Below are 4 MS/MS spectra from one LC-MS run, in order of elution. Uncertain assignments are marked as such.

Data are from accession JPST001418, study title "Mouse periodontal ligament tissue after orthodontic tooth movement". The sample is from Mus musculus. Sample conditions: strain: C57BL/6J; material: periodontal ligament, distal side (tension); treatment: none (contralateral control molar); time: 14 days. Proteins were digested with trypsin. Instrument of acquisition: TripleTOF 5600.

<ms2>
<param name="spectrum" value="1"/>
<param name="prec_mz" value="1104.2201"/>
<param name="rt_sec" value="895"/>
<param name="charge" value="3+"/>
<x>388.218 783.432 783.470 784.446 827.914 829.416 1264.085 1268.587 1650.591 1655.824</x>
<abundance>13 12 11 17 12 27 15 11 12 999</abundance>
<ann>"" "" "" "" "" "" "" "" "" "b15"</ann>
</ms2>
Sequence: RPSKEMQATISQQLGLELNTVSNFFMNAR (uncertain)

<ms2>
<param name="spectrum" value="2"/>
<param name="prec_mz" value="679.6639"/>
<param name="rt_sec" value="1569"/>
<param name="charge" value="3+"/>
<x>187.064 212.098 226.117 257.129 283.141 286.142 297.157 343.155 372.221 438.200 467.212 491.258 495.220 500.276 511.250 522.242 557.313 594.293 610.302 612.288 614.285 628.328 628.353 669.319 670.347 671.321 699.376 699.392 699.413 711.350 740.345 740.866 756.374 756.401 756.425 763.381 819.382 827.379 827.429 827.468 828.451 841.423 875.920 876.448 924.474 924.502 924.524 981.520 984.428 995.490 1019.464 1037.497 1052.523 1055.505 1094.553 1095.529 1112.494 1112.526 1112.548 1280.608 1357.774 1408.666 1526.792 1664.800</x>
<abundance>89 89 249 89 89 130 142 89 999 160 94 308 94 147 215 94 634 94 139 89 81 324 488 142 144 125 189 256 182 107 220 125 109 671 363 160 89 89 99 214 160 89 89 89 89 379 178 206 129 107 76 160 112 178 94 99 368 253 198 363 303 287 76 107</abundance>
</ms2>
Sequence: unknown

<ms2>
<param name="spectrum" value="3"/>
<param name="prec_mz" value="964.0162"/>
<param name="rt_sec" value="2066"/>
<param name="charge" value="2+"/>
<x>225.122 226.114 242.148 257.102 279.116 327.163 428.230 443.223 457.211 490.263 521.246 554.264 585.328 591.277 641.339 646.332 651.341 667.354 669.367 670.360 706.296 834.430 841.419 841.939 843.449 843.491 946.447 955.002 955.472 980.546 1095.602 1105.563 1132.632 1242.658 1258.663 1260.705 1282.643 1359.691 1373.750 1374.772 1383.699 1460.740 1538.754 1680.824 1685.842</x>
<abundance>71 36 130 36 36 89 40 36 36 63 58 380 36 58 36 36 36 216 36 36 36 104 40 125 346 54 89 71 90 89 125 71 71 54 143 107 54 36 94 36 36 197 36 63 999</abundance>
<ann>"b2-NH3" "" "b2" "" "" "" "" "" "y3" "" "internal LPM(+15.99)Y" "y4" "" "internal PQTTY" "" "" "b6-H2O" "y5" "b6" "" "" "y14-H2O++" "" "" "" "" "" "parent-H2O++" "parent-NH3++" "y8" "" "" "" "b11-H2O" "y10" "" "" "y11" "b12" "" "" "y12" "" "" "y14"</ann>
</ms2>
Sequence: LQPQTTYDITVLPM(+15.99)YK (secure)

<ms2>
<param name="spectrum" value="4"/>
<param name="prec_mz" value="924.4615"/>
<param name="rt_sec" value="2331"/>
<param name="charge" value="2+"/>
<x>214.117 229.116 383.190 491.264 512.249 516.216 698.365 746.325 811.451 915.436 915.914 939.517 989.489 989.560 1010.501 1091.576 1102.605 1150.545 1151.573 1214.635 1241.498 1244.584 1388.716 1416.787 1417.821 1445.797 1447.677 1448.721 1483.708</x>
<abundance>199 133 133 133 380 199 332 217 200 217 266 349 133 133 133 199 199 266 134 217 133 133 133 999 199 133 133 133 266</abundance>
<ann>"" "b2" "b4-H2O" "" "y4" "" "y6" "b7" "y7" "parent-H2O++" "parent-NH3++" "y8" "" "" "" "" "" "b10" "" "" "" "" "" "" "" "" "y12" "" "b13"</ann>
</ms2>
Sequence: DLTADTEYQISVFAM(+15.99)K (probable)